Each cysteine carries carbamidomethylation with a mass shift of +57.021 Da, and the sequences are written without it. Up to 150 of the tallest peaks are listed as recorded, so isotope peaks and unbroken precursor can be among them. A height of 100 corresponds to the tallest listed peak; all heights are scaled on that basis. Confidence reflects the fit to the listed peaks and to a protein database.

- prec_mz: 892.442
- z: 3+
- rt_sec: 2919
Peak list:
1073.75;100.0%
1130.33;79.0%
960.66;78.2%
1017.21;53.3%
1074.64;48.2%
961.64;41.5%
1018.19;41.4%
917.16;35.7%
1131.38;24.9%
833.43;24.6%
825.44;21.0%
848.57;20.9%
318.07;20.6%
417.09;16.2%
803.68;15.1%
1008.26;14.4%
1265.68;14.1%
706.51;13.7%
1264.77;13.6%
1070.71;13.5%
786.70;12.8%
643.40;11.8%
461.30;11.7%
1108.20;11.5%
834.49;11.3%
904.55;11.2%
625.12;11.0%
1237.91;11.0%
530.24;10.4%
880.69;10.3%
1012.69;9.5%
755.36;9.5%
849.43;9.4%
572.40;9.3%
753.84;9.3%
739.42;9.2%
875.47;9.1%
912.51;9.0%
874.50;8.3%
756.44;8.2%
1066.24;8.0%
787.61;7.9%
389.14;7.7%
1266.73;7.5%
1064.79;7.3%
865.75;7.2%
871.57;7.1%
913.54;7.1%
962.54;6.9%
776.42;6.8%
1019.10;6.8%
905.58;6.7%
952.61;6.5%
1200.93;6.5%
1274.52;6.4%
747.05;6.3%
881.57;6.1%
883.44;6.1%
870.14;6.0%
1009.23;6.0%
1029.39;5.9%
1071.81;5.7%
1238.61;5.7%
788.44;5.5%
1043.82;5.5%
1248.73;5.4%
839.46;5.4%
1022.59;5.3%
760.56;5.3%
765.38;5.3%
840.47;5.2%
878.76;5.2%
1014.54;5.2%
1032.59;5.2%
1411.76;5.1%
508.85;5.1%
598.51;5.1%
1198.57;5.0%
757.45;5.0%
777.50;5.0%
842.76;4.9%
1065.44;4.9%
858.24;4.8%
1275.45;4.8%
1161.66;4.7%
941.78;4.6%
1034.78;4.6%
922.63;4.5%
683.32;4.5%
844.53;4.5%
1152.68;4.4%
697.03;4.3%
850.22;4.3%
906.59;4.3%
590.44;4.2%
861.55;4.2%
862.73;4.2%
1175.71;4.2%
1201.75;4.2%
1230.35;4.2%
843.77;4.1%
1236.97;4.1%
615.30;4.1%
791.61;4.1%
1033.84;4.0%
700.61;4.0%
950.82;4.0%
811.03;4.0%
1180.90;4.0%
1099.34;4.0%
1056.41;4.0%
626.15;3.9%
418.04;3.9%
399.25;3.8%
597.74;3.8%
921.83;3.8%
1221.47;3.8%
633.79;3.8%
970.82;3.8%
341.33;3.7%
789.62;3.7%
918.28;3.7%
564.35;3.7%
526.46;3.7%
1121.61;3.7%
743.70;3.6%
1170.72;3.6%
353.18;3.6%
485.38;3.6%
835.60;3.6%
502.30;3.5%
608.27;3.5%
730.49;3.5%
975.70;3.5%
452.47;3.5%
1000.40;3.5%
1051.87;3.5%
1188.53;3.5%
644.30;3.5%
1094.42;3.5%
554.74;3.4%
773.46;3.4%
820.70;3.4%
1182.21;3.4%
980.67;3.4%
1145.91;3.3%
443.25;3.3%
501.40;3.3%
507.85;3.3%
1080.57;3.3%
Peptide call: SDDVILLSHNGIYSEQAGWEWKK
Chance of being right: 0.99
PTMs: none
Theoretical neutral mass: 2674.3027 Da
Bond coverage: 14 of 22
From protein: Rhodanese domain-containing protein (Tb06.30P15.560, Q586G5)
Protein's organism: Trypanosoma brucei
Precursor neutral mass: 2674.304 Da
Residues the ladder does not order: S1-D3, N10-I12, Y13-S14, W19-E20, W21-K23
Fragment annotation: 318.07 b3; 417.09 b4; 418.04 b4 13C; 461.30 y3; 530.24 b5; 572.40 y4-H2O or y9-H2O 2+; 643.40 b6; 644.30 b6 13C; 706.51 y11 2+; 753.84 y12-H2O 2+ or y19 3+; 776.42 y5; 825.44 b8-H2O; 833.43 y6; 834.49 y6 13C; 848.57 y14 2+; 904.55 y7; 905.58 y7 13C; 917.16 y15 2+; 960.66 y16 2+; 1014.54 y8-H2O; 1017.21 y17 2+; 1032.59 y8; 1073.75 y18 2+; 1108.20 b20 2+; 1130.33 y19 2+; 1161.66 y9; 1411.76 y11

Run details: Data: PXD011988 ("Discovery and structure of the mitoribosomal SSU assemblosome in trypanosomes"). Derived from Trypanosoma brucei brucei TREU927. Sample details: strain: TREU927; material: affinity-purified mitoribosomal small subunit assembly intermediate. The peptides come from proteins digested with trypsin. Acquisition was done on LTQ Orbitrap Elite. Fragment masses are of low resolution, good to about 0.5 m/z.